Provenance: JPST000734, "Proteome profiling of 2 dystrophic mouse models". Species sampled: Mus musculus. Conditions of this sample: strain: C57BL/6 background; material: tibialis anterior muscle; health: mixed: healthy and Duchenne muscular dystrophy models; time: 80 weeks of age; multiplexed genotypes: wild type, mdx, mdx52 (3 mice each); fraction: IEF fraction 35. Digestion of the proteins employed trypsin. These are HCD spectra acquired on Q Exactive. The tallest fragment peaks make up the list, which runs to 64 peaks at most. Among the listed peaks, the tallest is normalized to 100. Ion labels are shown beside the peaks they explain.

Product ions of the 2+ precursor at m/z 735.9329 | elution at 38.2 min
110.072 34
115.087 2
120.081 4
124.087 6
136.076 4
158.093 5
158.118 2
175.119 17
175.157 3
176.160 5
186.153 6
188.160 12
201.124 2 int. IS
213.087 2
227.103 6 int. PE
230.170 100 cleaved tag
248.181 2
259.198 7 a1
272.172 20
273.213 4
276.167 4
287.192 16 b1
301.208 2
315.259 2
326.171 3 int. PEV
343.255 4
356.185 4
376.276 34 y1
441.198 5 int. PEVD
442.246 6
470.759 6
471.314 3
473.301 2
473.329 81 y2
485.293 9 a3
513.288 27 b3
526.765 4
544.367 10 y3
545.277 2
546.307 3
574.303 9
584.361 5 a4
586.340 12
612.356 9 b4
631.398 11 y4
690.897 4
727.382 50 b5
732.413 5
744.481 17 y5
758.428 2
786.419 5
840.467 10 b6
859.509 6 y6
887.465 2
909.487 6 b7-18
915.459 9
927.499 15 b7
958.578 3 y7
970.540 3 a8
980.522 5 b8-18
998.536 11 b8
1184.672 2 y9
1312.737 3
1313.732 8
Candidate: (tmt)-GPEVDISAPK(tmt) (99%)
PTMs: a TMT 6/10/11-plex tag on the N-terminus and a TMT 6/10/11-plex tag on K10; Theoretical neutral mass: 1469.8495 Da; Cleavages seen: 8 of 9; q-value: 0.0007; Neutral mass: 1469.851 Da; Stretches of unproven order: P2-E3